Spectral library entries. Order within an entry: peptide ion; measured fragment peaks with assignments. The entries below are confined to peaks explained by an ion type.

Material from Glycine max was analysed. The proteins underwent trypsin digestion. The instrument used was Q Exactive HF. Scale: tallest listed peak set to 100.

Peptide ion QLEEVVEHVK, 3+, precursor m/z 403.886
84.045 / 27 "immonium E-H2O"
84.081 / 20 "immonium K-NH3"
86.097 / 100 "immonium L/I"
101.071 / 6 "a1"
102.055 / 26 "immonium E"
110.072 / 16 "immonium H"
129.102 / 24 "y1-H2O"
130.086 / 10 "y1-NH3"
147.113 / 19 "y1"
224.139 / 8 "b2-H2O"
237.134 / 8 "int(HV)"
241.081 / 8 "int(EE-H2O)"
246.181 / 11 "y2"
249.098 / 8 "int(EH-H2O)"
259.091 / 7 "int(EE)"
267.109 / 14 "int(EH)"
353.181 / 6 "b3-H2O"
366.177 / 20 "int(VEH)"
383.239 / 10 "y3"
465.246 / 6 "int(VVEH)"
482.224 / 15 "b4-H2O"
494.273 / 6 "y4-H2O"
512.282 / 16 "y4"
611.350 / 16 "y5"
How sure: very high

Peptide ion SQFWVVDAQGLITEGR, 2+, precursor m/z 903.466
143.118 / 17 "int(GL-CO)"
159.091 / 42 "immonium W"
171.112 / 18 "int(GL)"
175.118 / 58 "y1"
187.144 / 18 "int(IT-CO)"
215.139 / 18 "int(IT)"
216.098 / 100 "b2"
334.154 / 19 "int(FW)"
363.166 / 60 "b3"
462.232 / 17 "y4"
549.247 / 13 "b4"
944.510 / 44 "y9"
1059.544 / 52 "y10"
1158.605 / 76 "y11"
1257.686 / 63 "y12"
1443.757 / 14 "y13"
How sure: very high

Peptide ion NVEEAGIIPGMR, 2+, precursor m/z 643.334
102.056 / 31 "immonium E"
104.053 / 20 "immonium M"
175.119 / 61 "y1"
186.124 / 100 "a2"
214.119 / 48 "b2"
343.161 / 20 "b3"
358.161 / 11 "int(VEE)"
443.206 / 30 "y4-NH3"
460.233 / 60 "y4"
573.314 / 26 "y5"
743.420 / 52 "y7"
814.472 / 34 "y8"
943.492 / 28 "y9"
1072.546 / 36 "y10"
1073.558 / 39 "y10 isotope"
How sure: very high